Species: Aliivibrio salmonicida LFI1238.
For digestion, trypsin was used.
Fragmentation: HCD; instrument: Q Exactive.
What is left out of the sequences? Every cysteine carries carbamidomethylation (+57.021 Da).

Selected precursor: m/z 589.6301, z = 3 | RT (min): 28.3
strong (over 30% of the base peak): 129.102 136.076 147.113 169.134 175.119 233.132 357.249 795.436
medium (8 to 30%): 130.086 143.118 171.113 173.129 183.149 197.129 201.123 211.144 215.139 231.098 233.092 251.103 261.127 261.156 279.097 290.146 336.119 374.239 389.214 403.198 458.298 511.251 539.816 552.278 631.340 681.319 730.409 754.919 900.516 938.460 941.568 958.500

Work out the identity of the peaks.
175.119: y(1), 290.146: y(2), 389.214: y(3), 552.278: y(4), 681.319: y(5), 171.113: b(2), 795.436: b(7), 958.500: b(8), 143.118: a(2), 136.076: imm Y

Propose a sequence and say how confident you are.
LGIRPEEYQEYVDR
Reliability: 99%

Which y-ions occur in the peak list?
y1, y2, y3, y4 and y5.